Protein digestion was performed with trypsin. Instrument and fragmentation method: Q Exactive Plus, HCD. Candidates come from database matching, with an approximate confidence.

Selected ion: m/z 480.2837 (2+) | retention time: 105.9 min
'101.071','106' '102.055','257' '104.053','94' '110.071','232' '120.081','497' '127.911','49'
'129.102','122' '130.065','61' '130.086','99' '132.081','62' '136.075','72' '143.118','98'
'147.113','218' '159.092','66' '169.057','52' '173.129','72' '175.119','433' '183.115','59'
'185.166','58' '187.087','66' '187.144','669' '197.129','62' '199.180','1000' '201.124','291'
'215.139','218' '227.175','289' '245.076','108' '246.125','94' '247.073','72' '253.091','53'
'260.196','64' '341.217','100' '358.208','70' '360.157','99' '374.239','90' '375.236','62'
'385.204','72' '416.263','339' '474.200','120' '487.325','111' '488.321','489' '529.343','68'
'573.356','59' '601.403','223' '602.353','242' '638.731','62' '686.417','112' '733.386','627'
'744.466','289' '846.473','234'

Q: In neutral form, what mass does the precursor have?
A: Using (m/z − 1.00728) × 2, the mass is 958.553 Da.

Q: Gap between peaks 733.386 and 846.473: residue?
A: With a residue mass of 113.084, leucine or isoleucine (L/I) matches the gap of 113.087.

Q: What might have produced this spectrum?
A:
1. LLMDINLK	99%

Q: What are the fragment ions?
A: 104.053 Imm-M, 129.102 y1-H2O, 130.086 y1-NH3, 147.113 y1, 199.180 a2, 227.175 b2, 260.196 y2, 341.217 int. INL, 360.157 int. LMD, 374.239 y3, 474.200 int. MDIN, 487.325 y4, 602.353 y5, 733.386 y6, 846.473 y7

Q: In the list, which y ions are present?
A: y1, y2, y3, y4, y5, y6 and y7.

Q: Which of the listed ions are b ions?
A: b2.

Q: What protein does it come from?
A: Intermembrane lipid transfer protein VPS13C (VPS13C, Q709C8), residues 1754 to 1761.